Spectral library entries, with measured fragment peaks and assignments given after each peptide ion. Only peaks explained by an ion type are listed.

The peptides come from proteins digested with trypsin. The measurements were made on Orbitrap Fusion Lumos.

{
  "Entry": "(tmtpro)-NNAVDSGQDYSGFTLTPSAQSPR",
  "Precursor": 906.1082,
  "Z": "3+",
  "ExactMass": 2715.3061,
  "peakList": [[120.081,4.5,"immonium F"],[136.075,9.0,"immonium Y"],[215.139,3.8,"internal TL"],[272.172,6.4,"y2"],[359.201,6.2,"y3"],[371.694,6.2,"y7^2+"],[388.145,7.0,"internal DSGQ"],[419.257,3.9,"b1"],[487.263,4.9,"y4"],[533.300,12.4,"b2"],[576.339,5.6,"a3"],[604.336,35.5,"b3"],[645.332,8.0,"y6"],[675.413,4.8,"a4"],[703.404,67.2,"b4"],[742.382,100.0,"y7"],[801.407,6.7,"b5-NH3"],[818.431,44.5,"b5"],[843.429,46.6,"y8"],[938.499,5.9,"y9-H2O"],[956.516,24.2,"y9"],[962.483,9.1,"b7"],[1057.560,30.7,"y10"],[1090.541,13.9,"b8"],[1204.631,11.1,"y11"],[1205.568,29.6,"b9"],[1261.656,20.7,"y12"],[1348.679,18.8,"y13"],[1368.642,7.4,"b10"],[1511.739,5.0,"y14"]]
}
Confidence in the match: near certain

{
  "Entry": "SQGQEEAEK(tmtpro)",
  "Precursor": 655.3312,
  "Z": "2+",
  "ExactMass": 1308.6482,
  "peakList": [[186.087,22.8,"internal QG"],[216.098,39.6,"b2"],[259.094,8.8,"internal EE"],[273.120,26.5,"b3"],[297.120,12.7,"internal GQE-H2O"],[315.131,11.7,"internal GQE"],[373.185,7.8,"a4"],[401.180,9.7,"b4"],[451.320,78.7,"y1"],[510.270,9.9,"y6-H2O^2+"],[562.352,14.4,"y2-H2O"],[580.362,83.0,"y2"],[602.809,8.3,"y8-H2O^2+"],[651.400,100.0,"y3"],[762.435,16.7,"y4-H2O"],[780.441,60.6,"y4"],[891.472,15.0,"y5-H2O"],[909.486,41.7,"y5"],[1094.559,20.5,"y7"]]
}
Confidence in the match: near certain

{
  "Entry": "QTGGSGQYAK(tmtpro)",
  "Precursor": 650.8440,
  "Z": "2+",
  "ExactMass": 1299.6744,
  "peakList": [[202.082,3.8,"internal GGS"],[202.119,5.0,"a2"],[212.103,7.1,"b2-H2O"],[230.113,7.3,"b2"],[270.109,5.4,"b3-NH3"],[273.119,6.4,"internal SGQ"],[305.214,5.4,"cleaved tag"],[326.146,5.4,"b4-H2O"],[327.129,14.4,"b4-NH3"],[413.178,3.1,"b5-H2O"],[414.161,16.7,"b5-NH3"],[451.319,80.5,"y1"],[470.200,10.4,"b6-H2O"],[488.209,9.7,"b6"],[522.356,100.0,"y2"],[598.255,6.6,"b7-H2O"],[599.239,3.2,"b7-NH3"],[641.838,28.9,"parent-H2O^2+"],[685.419,80.9,"y3"],[762.311,3.3,"b8-NH3"],[795.468,2.6,"y4-H2O"],[796.449,7.6,"y4-NH3"],[813.477,10.3,"y4"],[853.473,6.9,"y5-NH3"],[870.498,20.9,"y5"],[957.526,6.3,"y6"],[1014.556,4.4,"y7"],[1071.573,17.7,"y8"]]
}
Confidence in the match: near certain